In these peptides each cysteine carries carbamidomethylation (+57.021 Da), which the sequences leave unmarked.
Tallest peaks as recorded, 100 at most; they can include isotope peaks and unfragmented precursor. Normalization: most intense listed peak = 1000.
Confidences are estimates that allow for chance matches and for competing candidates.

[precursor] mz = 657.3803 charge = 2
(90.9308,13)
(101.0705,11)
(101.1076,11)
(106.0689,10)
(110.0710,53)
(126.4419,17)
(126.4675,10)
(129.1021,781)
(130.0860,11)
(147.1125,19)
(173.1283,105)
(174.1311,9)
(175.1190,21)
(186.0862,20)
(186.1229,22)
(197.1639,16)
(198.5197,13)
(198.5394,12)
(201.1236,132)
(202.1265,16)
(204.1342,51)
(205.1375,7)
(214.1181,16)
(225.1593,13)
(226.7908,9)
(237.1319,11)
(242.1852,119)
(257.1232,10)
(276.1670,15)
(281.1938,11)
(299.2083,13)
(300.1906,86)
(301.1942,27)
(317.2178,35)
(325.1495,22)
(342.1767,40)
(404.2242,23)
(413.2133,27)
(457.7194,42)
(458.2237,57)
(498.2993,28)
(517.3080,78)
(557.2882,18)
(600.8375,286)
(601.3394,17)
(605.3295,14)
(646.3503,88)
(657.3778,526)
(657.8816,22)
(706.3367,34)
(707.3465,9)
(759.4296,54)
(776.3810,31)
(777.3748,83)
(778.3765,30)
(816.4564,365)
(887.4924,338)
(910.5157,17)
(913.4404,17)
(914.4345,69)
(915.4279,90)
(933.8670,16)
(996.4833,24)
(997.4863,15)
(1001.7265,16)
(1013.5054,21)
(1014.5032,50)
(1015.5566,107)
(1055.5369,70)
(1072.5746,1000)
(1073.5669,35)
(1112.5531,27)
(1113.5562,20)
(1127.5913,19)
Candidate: LKGQAGLEIQTR (99%)
Chemical formula: C56H100N18O18
Calculated monoisotopic mass: 1312.7463 Da
Precursor mass error: -0.2 ppm
Matched intensity: 59%
Bond coverage: 11 of 11
Protein: Fe2OG dioxygenase domain-containing protein (SMACR_04050, A0A8S8ZRS4)
Location: 215-226
Protein's organism: Sordaria macrospora
Neutral mass: 1312.746 Da
Order not fixed by the main ion series: none
Peak labels: 101.0705 Q immonium, 101.1076 K immonium, 175.1190 y1, 186.0862 internal-GQ, 186.1229 internal-KG, 225.1593 b2-NH3, 242.1852 b2, 257.1232 internal-GQA, 276.1670 y2, 281.1938 b3-H2O, 299.2083 b3, 404.2242 y3, 498.2993 b5, 517.3080 y4, 600.8375 y11²⁺, 601.3394 y11²⁺ isotope, 646.3503 y5, 657.3778 p²⁺, 657.8816 p²⁺ isotope, 759.4296 y6, 816.4564 y7, 887.4924 y8, 1015.5566 y9, 1055.5369 y10-NH3, 1072.5746 y10
Likely also present: TVVVHAGTDDLGK/2 at m/z 656.35, with 147.1125 y1, 201.1236 b2, 204.1342 y2, 300.1906 b3, 317.2178 y3, 776.3810 y8, 913.4404 y9

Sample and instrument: Species of origin: Sordaria macrospora. The sample: strain: R19027 (wild type); genotype: wild type; genome: PRJNA391581; material: mycelium; time: 7 days; medium: BMM liquid medium; method: trypsin digestion, pH 8. Digestion enzyme: trypsin.